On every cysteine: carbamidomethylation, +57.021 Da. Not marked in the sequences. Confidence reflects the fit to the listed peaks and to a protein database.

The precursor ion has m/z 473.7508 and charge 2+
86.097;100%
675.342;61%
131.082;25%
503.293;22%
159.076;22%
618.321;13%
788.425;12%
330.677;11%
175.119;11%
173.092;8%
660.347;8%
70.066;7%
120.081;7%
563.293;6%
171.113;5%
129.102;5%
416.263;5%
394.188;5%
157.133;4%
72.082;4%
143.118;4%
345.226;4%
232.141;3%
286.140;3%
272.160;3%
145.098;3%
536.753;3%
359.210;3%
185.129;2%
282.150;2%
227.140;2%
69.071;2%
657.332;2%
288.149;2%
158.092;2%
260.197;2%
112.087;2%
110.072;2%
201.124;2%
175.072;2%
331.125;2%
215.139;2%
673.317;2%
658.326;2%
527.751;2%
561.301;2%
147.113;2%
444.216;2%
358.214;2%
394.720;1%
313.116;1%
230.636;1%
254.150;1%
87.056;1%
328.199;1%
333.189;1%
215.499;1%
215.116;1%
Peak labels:
86.097 immonium L/I
112.087 immonium R-NH3
131.082 a2
143.118 int(IG-CO)
157.133 int(AI-CO)
158.092 y1-NH3
159.076 b2
171.113 int(IG)
175.119 y1
185.129 int(AI)
215.116 y2-NH3
232.141 y2
254.150 b3-H2O
272.160 b3
286.140 int(IGD)
328.199 y3-NH3
331.125 int(GDSA)
345.226 y3
394.720 y8^2+
416.263 y4
444.216 b5
503.293 y5
618.321 y6
657.332 y7-H2O
675.342 y7
788.425 y8
Candidates, best first:
* SAIGDSALGR	almost certain
Elemental formula: C38H67N13O15
Calculated monoisotopic mass: 945.4880 Da
Explained intensity: 75%
Cleavages seen: 8 of 9
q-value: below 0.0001
Taxon: Frankia alni
Stretches of unproven order: S1-A2

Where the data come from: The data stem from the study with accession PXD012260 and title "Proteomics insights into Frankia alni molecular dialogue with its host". The biological source of the sample is Frankia alni ACN14a. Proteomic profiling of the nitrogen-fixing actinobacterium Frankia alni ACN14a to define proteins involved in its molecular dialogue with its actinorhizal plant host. Recorded for this sample: strain: ACN14a. Enzyme: trypsin. Source instrument: Q Exactive.